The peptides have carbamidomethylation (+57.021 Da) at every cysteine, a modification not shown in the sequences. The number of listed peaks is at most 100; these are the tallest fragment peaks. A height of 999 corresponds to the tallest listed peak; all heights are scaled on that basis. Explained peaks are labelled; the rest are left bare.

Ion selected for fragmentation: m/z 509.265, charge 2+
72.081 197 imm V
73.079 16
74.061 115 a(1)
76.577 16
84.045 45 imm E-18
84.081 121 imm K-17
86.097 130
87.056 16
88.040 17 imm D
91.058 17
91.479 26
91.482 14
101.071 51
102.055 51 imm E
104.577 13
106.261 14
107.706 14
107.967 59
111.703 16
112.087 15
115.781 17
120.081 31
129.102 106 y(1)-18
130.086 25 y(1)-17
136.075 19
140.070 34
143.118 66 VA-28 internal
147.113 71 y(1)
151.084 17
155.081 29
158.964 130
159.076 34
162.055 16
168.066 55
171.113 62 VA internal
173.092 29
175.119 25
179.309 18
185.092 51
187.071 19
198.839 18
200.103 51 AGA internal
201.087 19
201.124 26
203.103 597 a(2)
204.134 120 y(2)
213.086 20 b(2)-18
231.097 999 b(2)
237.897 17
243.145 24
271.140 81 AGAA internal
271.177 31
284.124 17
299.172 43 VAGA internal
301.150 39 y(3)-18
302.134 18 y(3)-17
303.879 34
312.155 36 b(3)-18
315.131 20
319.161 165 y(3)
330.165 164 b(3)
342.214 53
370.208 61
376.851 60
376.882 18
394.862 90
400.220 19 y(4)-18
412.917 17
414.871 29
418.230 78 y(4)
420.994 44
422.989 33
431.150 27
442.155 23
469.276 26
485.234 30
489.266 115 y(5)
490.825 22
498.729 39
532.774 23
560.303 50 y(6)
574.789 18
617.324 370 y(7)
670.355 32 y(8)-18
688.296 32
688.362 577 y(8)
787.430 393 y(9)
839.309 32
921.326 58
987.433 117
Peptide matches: {"TEVAGAAVDGK": "99%"}
Mods: none; Chemical formula: C42H72N12O17; Theoretical neutral mass: 1016.5138 Da; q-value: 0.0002; Protein: Kelch repeat-containing protein (NVIE_021080, A0A060HMI9); Organism: Nitrososphaera viennensis

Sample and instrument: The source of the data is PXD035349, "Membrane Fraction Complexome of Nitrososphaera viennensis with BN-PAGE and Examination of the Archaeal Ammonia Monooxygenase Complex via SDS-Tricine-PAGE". organism=Nitrososphaera viennensis EN76. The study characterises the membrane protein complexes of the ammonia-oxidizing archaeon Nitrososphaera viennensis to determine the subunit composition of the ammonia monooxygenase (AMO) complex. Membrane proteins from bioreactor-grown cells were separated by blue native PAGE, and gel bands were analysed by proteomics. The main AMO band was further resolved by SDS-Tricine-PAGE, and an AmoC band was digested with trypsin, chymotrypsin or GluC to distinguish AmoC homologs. Sample conditions: strain: EN76; material: membrane fraction; medium: freshwater medium with ammonium chloride and pyruvate; setting: continuous bioreactor culture; extract: n-dodecyl-beta-D-maltoside solubilised membrane proteins, gel bands. Digest: trypsin. Acquired on Q Exactive HF. The software merged each recognised isotope cluster into one peak at charge 1.